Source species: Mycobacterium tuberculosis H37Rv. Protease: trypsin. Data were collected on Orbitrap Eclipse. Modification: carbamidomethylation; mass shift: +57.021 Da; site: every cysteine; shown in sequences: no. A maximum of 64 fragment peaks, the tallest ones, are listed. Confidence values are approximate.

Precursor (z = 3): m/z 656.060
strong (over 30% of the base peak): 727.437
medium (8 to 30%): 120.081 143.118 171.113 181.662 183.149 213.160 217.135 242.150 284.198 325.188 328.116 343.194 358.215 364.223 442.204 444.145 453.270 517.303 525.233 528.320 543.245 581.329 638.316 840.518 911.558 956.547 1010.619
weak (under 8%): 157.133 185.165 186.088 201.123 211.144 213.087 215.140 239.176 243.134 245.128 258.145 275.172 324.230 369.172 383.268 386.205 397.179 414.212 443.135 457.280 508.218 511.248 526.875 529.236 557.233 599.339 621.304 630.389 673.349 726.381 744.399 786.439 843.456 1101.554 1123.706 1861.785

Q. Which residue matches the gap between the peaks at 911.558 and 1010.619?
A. The residue mass of valine (V) is 99.068, which matches the gap of 99.061.

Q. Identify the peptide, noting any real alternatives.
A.
  AVIVSEPFLVAIPILEQK (99%)

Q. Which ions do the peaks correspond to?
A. 727.437 is y_6 | 143.118 is a_2 | 284.198 is b_3 | 911.558 is y_8 | 364.223 is y_6^2+ | 840.518 is y_7 | 183.149 is IP-CO internal | 171.113 is b_2 | 1010.619 is y_9 | 517.303 is y_4 | 528.320 is PFLVA internal | 358.215 is PFL internal | 581.329 is b_6-H2O | 956.547 is b_9 | 120.081 is immonium F | 213.160 is VI internal | 453.270 is PILE internal | 217.135 is PF-CO internal | 1123.706 is y_10 | 185.165 is VI-CO internal | 383.268 is b_4 | 843.456 is b_8 | 245.128 is PF internal | 457.280 is PFLV internal | 386.205 is y_3-H2O | 324.230 is IPI internal | 211.144 is IP internal | 215.140 is LE-CO internal | 630.389 is y_5 | 599.339 is b_6 | 258.145 is y_2-NH3 | 275.172 is y_2 | 243.134 is LE internal

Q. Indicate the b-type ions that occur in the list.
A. b2, b3, b4, b6, b8 and b9.

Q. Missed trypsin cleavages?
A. Count: 0.